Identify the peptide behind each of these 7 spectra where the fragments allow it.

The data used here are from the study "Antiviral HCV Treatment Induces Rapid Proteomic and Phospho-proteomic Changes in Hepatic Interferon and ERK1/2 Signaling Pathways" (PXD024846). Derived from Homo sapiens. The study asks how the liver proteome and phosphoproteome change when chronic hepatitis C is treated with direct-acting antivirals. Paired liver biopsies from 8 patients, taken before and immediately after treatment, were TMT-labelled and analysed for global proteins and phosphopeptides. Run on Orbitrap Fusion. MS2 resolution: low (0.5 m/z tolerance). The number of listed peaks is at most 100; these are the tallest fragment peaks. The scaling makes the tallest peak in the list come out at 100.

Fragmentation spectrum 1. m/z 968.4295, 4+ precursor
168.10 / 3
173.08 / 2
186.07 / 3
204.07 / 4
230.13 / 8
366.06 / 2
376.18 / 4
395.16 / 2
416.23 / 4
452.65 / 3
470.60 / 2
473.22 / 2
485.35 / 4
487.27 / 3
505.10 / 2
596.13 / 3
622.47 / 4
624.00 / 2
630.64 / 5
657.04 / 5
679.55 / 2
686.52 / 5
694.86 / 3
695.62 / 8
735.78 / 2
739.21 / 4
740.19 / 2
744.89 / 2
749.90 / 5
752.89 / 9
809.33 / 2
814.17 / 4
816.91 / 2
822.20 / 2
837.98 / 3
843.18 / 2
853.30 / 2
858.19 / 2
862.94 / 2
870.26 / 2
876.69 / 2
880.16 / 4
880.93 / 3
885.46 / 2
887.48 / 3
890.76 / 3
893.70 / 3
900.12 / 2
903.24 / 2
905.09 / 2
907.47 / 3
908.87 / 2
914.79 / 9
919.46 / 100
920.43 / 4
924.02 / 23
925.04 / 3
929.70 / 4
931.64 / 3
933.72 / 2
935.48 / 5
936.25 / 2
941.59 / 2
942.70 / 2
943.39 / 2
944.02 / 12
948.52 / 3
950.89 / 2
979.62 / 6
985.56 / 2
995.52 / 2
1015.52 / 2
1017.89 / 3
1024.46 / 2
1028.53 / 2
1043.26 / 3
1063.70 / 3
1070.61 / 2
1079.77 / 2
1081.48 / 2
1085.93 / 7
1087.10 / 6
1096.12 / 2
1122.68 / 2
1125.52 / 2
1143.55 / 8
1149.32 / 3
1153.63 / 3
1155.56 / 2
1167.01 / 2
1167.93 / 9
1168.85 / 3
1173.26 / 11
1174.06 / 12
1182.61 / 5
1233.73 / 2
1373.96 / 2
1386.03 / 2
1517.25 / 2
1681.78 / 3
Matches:
1) [+229.1629]-WAHDK[+229.1629]FS[+79.9663]GEEGEIEDDES[+79.9663]GTENREEK[+229.1629] | 75%
2) [+229.1629]-WAHDK[+229.1629]FS[+79.9663]GEEGEIEDDESGT[+79.9663]ENREEK[+229.1629] | 20%
Too few site-determining ions to place the modification firmly.
Peaks accounted for for the first candidate: 376.18: y1; 924.02: y13++; 416.23: b1; 622.47: b6++; 887.48: y5-NH3; 1015.52: y6-H2O; 752.89: y11-H3PO4++; 914.79: y13-H2O++; 931.64: y14-H3PO4++; 1153.63: y18-H3PO4++; 657.04: b7-H3PO4++; 749.90: b9-H3PO4++; 907.47: b12-H3PO4++; 1028.53: b14-H3PO4++; 1085.93: b15-H3PO4++; 1143.55: b16-H3PO4++; 944.02: prec-H3PO4++++

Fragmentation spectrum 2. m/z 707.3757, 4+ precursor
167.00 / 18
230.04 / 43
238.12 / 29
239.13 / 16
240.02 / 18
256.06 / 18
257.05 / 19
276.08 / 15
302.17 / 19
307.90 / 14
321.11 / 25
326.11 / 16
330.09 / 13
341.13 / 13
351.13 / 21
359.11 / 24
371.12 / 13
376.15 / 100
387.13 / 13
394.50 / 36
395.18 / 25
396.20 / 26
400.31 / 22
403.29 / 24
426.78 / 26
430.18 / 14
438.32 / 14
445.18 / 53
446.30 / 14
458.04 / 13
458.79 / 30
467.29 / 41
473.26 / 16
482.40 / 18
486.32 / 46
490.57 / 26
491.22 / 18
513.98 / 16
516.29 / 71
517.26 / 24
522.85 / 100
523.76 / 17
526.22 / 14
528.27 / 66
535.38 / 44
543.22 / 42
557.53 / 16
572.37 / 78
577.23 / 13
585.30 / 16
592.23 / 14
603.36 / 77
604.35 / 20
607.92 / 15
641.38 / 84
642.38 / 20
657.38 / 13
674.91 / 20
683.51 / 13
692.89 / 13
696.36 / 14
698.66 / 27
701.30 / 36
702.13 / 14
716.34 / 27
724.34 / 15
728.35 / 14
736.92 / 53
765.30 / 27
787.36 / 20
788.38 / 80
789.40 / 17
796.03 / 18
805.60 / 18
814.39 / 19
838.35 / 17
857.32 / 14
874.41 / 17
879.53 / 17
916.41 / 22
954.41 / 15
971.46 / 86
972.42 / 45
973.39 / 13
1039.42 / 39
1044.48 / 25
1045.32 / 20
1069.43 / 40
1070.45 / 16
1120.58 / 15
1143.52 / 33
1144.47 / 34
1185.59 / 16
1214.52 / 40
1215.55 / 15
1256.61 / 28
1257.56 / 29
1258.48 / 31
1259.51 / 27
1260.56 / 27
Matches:
1) [+229.1629]-AVQLM[+15.9949]QQVASNGATLPSALSAS[+79.9663]K[+229.1629] | 99%
Peaks accounted for: 376.15: y1; 543.22: y2; 701.30: y4; 351.13: y4++; 814.39: y5; 972.42: y7; 1069.43: y8; 535.38: y8++; 528.27: b3; 641.38: b4; 788.38: b5; 916.41: b6; 1044.48: b7; 1143.52: b8; 736.92: b12++; 879.53: b15++; 445.18: y2-H3PO4; 526.22: y2-NH3; 516.29: y3-H3PO4; 603.36: y4-H3PO4; 716.34: y5-H3PO4; 787.36: y6-H3PO4; 874.41: y7-H3PO4; 954.41: y7-H2O; 1185.59: y10-H3PO4; 971.46: b17++ or y8-H3PO4; 1214.52: b9 or y21++; 446.30: y2-H3PO4 isotope; 517.26: y3-H3PO4 isotope; 604.35: y4-H3PO4 isotope; 642.38: b4 isotope; 702.13: y4 isotope; 789.40: b5 isotope; 973.39: y7 isotope; 1045.32: b7 isotope; 1070.45: y8 isotope

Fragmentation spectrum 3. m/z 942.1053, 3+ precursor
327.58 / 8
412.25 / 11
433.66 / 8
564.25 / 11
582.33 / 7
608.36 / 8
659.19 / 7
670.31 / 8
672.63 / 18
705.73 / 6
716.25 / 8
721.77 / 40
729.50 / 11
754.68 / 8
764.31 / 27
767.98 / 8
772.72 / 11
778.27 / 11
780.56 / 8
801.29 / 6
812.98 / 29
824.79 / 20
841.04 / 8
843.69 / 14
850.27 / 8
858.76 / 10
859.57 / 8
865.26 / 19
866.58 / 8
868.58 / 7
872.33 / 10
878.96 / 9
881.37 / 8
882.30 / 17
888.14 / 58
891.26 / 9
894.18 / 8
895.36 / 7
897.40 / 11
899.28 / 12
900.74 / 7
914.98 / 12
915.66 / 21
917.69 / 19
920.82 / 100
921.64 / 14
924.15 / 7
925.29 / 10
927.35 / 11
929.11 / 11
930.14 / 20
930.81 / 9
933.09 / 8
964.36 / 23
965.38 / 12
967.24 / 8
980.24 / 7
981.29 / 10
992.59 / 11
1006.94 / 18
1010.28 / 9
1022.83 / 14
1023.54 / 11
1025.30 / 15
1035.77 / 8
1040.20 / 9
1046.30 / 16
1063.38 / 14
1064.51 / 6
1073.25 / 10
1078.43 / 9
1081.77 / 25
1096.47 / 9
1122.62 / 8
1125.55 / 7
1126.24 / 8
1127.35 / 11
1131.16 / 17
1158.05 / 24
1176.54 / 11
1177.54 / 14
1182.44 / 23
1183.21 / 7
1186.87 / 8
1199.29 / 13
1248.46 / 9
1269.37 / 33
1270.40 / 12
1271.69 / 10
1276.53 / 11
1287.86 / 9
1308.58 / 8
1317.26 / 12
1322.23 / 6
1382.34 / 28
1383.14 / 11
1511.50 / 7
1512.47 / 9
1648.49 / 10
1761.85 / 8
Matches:
1) [+229.1629]-LS[+79.9663]GLANVVLHELSGDDDTDQNM[+15.9949]R | 99%
Peaks accounted for: 564.25: y4; 1010.28: y8; 1182.44: y10; 1269.37: y11; 1382.34: y12; 1511.50: y13; 1648.49: y14; 824.79: y14++; 881.37: y15++; 930.81: y16++; 980.24: y17++; 1158.05: y21++; 865.26: b6; 964.36: b7; 1063.38: b8; 1176.54: b9; 721.77: b11++; 778.27: b12++; 850.27: b14++; 1022.83: b17++; 1131.16: b19++; 582.33: b4-H3PO4; 608.36: b10-H3PO4++; 729.50: b12-H3PO4++; 812.98: b13-H2O++; 801.29: b14-H3PO4++; 858.76: b15-H3PO4++; 1276.53: b22-H3PO4++; 1073.25: b18++ or y19++; 1064.51: b8 isotope; 1270.40: y11 isotope; 1383.14: y12 isotope

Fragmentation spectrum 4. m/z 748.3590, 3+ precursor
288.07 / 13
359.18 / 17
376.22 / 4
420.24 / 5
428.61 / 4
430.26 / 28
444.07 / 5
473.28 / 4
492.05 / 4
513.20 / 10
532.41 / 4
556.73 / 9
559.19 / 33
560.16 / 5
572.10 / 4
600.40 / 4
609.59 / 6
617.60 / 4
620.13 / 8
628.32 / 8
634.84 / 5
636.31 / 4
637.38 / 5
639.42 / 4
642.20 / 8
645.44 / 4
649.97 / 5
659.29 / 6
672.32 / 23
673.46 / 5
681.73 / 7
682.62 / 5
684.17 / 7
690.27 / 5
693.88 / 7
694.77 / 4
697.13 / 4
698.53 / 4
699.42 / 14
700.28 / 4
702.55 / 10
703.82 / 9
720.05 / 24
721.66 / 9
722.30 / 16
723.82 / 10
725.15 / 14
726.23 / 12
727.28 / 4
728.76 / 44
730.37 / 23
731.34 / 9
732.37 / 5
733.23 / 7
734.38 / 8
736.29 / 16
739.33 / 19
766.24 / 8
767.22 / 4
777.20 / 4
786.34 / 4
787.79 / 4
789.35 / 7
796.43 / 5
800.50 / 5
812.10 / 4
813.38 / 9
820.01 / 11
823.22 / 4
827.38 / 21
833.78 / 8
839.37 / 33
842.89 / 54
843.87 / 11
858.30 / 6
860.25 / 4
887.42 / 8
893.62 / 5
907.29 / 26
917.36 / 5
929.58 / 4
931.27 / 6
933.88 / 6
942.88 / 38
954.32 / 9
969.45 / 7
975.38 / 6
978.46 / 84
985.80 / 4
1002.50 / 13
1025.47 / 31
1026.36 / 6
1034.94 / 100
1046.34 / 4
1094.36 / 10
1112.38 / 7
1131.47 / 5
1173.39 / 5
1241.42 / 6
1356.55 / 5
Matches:
1) [+229.1629]-SES[+79.9663]LIDASEDSQLEAAIR | 90%
2) [+229.1629]-S[+79.9663]ESLIDASEDSQLEAAIR | 10%
Too few site-determining ions to place the modification firmly.
Peaks accounted for for the first candidate: 288.07: y2; 359.18: y3; 430.26: y4; 559.19: y5; 672.32: y6; 800.50: y7; 887.42: y8; 1002.50: y9; 1131.47: y10; 645.44: y12++; 839.37: b5; 954.32: b6; 1025.47: b7; 513.20: b7++; 1112.38: b8; 1241.42: b9; 1356.55: b10; 722.30: b11++; 786.34: b12++; 842.89: b13++; 907.29: b14++; 942.88: b15++; 978.46: b16++; 1034.94: b17++; 628.32: b4-H3PO4; 1094.36: b8-H2O; 833.78: b13-H2O++; 929.58: b16-H3PO4++; 560.16: y5 isotope; 1026.36: b7 isotope

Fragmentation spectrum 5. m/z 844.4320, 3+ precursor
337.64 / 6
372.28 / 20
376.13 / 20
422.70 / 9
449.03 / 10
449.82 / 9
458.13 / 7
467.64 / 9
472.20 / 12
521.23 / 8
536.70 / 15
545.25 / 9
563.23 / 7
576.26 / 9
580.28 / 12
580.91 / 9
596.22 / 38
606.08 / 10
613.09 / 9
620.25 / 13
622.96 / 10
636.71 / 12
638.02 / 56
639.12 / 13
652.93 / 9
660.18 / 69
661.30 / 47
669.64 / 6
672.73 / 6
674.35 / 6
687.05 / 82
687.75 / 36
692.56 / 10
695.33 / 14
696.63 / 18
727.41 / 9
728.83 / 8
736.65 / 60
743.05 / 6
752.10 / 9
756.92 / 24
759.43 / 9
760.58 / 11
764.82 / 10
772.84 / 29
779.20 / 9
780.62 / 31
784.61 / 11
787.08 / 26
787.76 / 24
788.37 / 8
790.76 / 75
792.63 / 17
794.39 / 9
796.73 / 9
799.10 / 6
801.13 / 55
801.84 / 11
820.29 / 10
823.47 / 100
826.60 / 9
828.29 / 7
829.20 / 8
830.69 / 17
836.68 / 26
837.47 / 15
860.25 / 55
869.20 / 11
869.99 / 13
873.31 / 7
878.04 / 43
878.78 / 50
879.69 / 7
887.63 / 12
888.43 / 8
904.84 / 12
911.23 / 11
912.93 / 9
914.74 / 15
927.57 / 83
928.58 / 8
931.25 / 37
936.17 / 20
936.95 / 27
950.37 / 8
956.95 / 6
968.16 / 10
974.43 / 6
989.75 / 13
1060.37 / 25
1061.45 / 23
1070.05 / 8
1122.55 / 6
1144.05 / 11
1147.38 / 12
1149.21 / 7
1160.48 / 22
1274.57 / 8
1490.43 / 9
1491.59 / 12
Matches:
1) [+229.1629]-K[+229.1629]SS[+79.9663]TVSEDVEATVPM[+15.9949]LQR | 75%
2) [+229.1629]-K[+229.1629]S[+79.9663]STVSEDVEATVPM[+15.9949]LQR | 15%
Too few site-determining ions to place the modification firmly.
Peaks accounted for for the first candidate: 563.23: y4; 660.18: y5; 759.43: y6; 860.25: y7; 931.25: y8; 1060.37: y9; 1490.43: y13; 674.35: b2; 337.64: b2++; 521.23: b5++; 736.65: b9++; 801.13: b10++; 372.28: b3-H3PO4++; 422.70: b4-H3PO4++; 687.75: b9-H3PO4++; 727.41: b9-H2O++; 752.10: b10-H3PO4++; 878.04: b12-H2O++; 887.63: b13-H3PO4++; 927.57: b13-H2O++; 472.20: b5-H3PO4++ or b4++; 580.28: y10++ or b7-H3PO4++; 638.02: y11++ or b8-H3PO4++; 936.17: b14-H3PO4++ or b13++; 1274.57: y11 or b8-H3PO4

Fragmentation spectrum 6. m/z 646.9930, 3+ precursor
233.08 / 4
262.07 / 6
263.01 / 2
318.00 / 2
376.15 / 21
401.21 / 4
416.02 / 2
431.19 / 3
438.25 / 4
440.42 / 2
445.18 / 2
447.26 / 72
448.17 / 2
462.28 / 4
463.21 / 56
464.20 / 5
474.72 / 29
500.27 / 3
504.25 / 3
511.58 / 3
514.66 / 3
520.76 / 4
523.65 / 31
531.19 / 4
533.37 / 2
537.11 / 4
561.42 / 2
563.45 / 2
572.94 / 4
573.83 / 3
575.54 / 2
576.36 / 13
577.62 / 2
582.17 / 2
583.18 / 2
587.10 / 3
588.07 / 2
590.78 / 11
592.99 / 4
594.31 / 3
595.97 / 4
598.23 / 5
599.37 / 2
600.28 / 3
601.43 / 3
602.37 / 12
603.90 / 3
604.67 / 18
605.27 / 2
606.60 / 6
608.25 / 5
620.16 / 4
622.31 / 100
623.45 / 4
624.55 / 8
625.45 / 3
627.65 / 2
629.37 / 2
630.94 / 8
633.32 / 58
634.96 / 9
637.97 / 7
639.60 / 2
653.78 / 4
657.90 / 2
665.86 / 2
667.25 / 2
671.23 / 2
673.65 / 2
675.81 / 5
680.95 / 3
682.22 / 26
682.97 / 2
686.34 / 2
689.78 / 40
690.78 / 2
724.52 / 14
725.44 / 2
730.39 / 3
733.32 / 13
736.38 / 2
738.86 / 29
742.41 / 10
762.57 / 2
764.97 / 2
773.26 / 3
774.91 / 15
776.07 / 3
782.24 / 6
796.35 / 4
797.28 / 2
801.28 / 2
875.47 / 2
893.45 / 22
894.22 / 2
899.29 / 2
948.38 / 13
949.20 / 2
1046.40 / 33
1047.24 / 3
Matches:
1) [+229.1629]-STLSS[+79.9663]NM[+15.9949]PYGLSK[+229.1629] | 55%
2) [+229.1629]-STLS[+79.9663]SNM[+15.9949]PYGLSK[+229.1629] | 35%
Too few site-determining ions to place the modification firmly.
Peaks accounted for for the first candidate: 376.15: y1; 463.21: y2; 576.36: y3; 633.32: y4; 796.35: y5; 893.45: y6; 447.26: y6++; 520.76: y7++; 531.19: b3; 899.29: b6; 1046.40: b7; 523.65: b7++; 682.22: b10++; 738.86: b11++; 782.24: b12++; 445.18: y2-H2O; 600.28: b4-H2O; 948.38: b7-H3PO4; 474.72: b7-H3PO4++; 604.67: b9-H3PO4++; 689.78: b11-H3PO4++; 733.32: b12-H3PO4++; 464.20: y2 isotope; 797.28: y5 isotope; 949.20: b7-H3PO4 isotope; 1047.24: b7 isotope

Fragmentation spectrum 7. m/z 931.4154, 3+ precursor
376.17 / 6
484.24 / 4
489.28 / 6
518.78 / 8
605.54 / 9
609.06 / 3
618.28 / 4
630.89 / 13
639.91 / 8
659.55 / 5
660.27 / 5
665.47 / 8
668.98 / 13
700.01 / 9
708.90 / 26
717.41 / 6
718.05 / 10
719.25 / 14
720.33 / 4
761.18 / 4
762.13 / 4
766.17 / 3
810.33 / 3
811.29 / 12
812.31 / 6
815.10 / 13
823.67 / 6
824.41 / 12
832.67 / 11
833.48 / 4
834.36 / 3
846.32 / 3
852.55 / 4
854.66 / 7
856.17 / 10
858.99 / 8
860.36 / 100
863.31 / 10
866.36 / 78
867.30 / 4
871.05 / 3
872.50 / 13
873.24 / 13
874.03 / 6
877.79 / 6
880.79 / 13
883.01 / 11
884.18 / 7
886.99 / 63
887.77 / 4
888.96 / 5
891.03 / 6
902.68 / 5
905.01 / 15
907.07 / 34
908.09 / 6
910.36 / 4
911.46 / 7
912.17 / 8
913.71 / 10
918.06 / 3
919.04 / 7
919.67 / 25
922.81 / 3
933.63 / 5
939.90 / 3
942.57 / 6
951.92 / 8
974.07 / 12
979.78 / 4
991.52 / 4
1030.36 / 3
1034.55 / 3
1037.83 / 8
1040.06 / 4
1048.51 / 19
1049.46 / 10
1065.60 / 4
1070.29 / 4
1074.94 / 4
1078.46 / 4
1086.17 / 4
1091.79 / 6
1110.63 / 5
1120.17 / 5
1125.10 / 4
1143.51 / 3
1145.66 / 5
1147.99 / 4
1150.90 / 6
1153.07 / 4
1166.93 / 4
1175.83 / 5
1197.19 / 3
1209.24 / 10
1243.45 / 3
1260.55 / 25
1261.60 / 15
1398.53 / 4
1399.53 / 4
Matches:
1) [+229.1629]-DTYSDRS[+79.9663]GSSS[+79.9663]PDSEITELK[+229.1629] | 60%
2) [+229.1629]-DTYSDRSGS[+79.9663]SS[+79.9663]PDSEITELK[+229.1629] | 20%
3) [+229.1629]-DTYSDRSGSS[+79.9663]S[+79.9663]PDSEITELK[+229.1629] | 5%
4) [+229.1629]-DTYS[+79.9663]DRSGSSS[+79.9663]PDSEITELK[+229.1629] | 5%
Too few site-determining ions to place the modification firmly.
Peaks accounted for for the first candidate: 376.17: y1; 489.28: y2; 618.28: y3; 719.25: y4; 832.67: y5; 1048.51: y7; 1260.55: y9; 913.71: y14++; 991.52: y15++; 811.29: b5; 639.91: b9++; 815.10: b12++; 873.24: b13++; 1209.24: b19++; 708.90: y11-H3PO4++; 518.78: b7-H3PO4++; 718.05: b11-H3PO4++; 766.17: b12-H3PO4++; 823.67: b13-H3PO4++; 907.07: b14-H2O++; 630.89: y9++ or b9-H2O++; 720.33: y4 isotope; 812.31: b5 isotope; 833.48: y5 isotope; 1049.46: y7 isotope; 1261.60: y9 isotope